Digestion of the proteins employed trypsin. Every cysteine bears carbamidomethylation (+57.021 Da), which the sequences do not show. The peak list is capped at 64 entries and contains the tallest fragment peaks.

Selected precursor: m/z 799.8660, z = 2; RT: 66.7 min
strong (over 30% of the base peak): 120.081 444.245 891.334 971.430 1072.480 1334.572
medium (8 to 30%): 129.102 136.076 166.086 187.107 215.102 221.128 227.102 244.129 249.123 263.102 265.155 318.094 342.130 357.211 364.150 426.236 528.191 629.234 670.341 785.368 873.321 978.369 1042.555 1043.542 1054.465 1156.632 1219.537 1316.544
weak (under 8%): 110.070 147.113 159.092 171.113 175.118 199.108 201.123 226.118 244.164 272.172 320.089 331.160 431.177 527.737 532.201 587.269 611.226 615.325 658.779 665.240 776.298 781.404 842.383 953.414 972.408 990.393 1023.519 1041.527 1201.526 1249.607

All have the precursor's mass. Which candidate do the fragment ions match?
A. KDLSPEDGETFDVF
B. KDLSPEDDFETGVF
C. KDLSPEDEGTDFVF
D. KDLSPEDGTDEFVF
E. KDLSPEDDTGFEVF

A, which is KDLSPEDGETFDVF. Count of matched b and y ions: 12 for A, 8 for B, 10 for C, 9 for D and 8 for E.

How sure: 99%
Fragment matches:
120.081  imm F
166.086  y1
187.107  internal-DV-CO
201.123  internal-LS
215.102  internal-DV
221.128  internal-TF-CO
226.118  b2-H2O
227.102  b2-NH3
244.129  b2
249.123  internal-TF
263.102  internal-FD
265.155  y2
342.130  internal-PED
357.211  b3
364.150  internal-TFD
426.236  b4-H2O
444.245  b4
527.737  b10-H2O 2+
528.191  internal-PEDGE
658.779  b12-H2O 2+
670.341  b6
785.368  b7
842.383  b8
953.414  b9-H2O
971.430  b9
1054.465  b10-H2O
1072.480  b10
1201.526  b11-H2O
1219.537  b11
1334.572  b12